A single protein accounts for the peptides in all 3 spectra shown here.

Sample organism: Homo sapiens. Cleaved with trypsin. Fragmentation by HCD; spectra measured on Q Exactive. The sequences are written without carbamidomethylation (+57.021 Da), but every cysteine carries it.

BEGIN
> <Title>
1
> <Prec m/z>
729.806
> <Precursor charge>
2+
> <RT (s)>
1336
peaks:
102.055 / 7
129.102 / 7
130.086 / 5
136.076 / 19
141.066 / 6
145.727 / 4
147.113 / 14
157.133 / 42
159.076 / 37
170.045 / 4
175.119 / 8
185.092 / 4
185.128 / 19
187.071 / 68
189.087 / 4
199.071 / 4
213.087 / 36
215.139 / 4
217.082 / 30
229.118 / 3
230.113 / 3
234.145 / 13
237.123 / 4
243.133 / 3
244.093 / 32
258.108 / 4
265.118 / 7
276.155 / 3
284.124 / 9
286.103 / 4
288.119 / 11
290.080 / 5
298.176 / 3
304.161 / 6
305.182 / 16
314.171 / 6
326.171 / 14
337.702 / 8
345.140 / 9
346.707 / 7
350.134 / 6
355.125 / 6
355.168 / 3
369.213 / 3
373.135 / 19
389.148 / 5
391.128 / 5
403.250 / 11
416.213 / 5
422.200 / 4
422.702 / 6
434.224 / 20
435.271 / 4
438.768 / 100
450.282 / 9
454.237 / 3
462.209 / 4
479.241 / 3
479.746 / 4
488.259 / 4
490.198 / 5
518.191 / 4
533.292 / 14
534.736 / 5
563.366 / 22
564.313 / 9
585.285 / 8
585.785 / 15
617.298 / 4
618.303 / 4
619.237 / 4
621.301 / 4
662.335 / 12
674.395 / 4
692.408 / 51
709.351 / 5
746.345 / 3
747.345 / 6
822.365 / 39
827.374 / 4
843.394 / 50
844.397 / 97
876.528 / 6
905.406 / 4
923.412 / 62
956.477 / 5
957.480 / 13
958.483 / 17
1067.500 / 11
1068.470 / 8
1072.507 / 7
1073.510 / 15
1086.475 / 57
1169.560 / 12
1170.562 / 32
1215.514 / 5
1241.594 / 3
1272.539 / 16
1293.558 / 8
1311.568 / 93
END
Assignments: 102.055 is imm E, 129.102 is y_1-H2O, 130.086 is y_1-NH3, 136.076 is imm Y, 147.113 is y_1, 159.076 is a_2, 187.071 is b_2, 234.145 is y_2, 244.093 is b_3, 258.108 is AGE internal, 305.182 is y_3, 345.140 is a_4, 350.134 is GEY internal, 355.125 is b_4-H2O, 373.135 is b_4, 389.148 is CEV internal, 391.128 is TCE internal, 416.213 is y_4-H2O, 434.224 is y_4, 462.209 is y_8++, 490.198 is TCEV internal, 518.191 is b_5-H2O, 533.292 is y_5, 534.736 is y_9-H2O++, 619.237 is b_6-H2O, 662.335 is y_6, 822.365 is y_7, 905.406 is y_8-H2O, 923.412 is y_8, 1068.470 is y_9-H2O, 1086.475 is y_9, 1215.514 is y_10, 1272.539 is y_11
Best hit: DAGEYTCEVEASK
Conf.: near certain
Competing matches: none
Probably mixed in: TDAPDLPEENQAR (2+), giving 175.119 is y_1, 217.082 is b_2, 288.119 is b_3, 488.259 is y_4, 617.298 is y_5, 746.345 is y_6, 843.394 is y_7, 956.477 is y_8

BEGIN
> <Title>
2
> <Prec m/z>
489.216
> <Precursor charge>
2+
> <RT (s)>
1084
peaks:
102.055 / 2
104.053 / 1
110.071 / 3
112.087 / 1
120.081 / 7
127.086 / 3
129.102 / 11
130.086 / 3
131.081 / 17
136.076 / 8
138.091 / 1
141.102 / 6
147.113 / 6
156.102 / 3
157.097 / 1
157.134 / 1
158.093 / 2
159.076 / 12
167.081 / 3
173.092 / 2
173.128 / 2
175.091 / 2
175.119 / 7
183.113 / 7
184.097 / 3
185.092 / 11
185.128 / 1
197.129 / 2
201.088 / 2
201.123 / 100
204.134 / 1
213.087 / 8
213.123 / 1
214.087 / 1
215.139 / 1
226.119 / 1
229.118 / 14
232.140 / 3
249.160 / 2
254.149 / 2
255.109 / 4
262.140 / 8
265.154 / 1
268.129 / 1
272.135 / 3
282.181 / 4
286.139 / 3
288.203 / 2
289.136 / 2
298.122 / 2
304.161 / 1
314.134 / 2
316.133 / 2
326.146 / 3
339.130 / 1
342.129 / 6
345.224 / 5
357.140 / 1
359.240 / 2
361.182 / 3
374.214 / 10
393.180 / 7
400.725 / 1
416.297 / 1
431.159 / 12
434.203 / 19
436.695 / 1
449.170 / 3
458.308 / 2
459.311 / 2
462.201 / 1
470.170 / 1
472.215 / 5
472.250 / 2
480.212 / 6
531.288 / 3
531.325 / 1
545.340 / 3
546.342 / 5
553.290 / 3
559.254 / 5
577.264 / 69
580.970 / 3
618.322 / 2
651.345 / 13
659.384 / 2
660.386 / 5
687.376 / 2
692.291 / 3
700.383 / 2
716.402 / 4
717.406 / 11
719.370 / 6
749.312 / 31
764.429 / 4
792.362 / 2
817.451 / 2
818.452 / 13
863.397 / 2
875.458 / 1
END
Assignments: 104.053 is imm M, 129.102 is y_1-H2O, 130.086 is y_1-NH3, 147.113 is y_1, 157.097 is PS-CO internal, 167.081 is PS-H2O internal, 185.092 is PS internal, 201.123 is a_2, 213.087 is DP internal, 229.118 is b_2, 262.140 is y_2, 268.129 is b_3-H2O, 286.139 is b_3, 289.136 is y_5++, 298.122 is PSM-H2O internal, 316.133 is PSM internal, 357.140 is GDPS internal, 393.180 is y_3, 431.159 is DPSM internal, 462.201 is y_4-H2O, 480.212 is y_4, 559.254 is y_5-H2O, 577.264 is y_5, 692.291 is y_6, 749.312 is y_7
Best hit: DLGDPSMDK
Conf.: near certain
Competing matches: none

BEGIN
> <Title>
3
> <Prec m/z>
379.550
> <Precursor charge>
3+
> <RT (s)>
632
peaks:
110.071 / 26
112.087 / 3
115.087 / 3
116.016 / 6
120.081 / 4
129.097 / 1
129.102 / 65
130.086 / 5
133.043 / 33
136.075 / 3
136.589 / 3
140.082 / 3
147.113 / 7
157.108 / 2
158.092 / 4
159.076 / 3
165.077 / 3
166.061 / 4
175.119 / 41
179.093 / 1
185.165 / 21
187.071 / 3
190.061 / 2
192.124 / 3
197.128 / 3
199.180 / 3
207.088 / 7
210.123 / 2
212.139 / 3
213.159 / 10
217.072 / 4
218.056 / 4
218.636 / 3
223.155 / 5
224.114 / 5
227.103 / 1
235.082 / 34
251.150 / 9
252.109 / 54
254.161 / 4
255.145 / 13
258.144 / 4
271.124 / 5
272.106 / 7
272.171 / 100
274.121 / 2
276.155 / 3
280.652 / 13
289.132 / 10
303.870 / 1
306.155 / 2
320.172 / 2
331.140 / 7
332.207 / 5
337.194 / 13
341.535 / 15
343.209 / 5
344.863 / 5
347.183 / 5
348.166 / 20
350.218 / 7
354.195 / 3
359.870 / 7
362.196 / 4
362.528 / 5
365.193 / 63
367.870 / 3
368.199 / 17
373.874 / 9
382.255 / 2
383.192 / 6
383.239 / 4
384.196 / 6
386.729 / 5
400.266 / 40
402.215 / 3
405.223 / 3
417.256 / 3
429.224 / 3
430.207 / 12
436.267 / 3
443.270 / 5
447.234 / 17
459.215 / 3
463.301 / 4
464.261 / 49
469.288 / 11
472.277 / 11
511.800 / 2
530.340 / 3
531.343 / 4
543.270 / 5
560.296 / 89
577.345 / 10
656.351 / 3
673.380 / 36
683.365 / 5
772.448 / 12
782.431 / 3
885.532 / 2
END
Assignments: 110.071 is imm H, 112.087 is imm R-NH3, 133.043 is imm C(cam), 136.589 is y_2++, 157.108 is y_1-H2O, 158.092 is y_1-NH3, 175.119 is y_1, 185.165 is LV-CO internal, 192.124 is y_3-NH3++, 213.159 is LV internal, 223.155 is HL-CO internal, 224.114 is a_2, 235.082 is b_2-NH3, 251.150 is HL internal, 252.109 is b_2, 254.161 is y_2-H2O, 255.145 is y_2-NH3, 272.171 is y_2, 274.121 is IC internal, 280.652 is y_4++, 289.132 is CK internal, 337.194 is y_5++, 341.535 is y_8+++, 347.183 is b_3-H2O, 348.166 is b_3-NH3, 350.218 is HLV internal, 365.193 is b_3, 373.874 is parent-NH3+++, 382.255 is y_3-H2O, 383.239 is y_3-NH3, 386.729 is y_6++, 400.266 is y_3, 402.215 is ICK internal, 436.267 is a_4, 443.270 is y_7++, 447.234 is b_4-NH3, 463.301 is HLVI internal, 464.261 is b_4, 511.800 is y_8++, 543.270 is y_4-NH3, 560.296 is y_4, 577.345 is b_5, 656.351 is y_5-NH3, 673.380 is y_5, 772.448 is y_6, 885.532 is y_7
Best hit: NHLVICKPR
Conf.: near certain
Competing matches: none

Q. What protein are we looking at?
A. Obscurin (OBSCN, Q5VST9).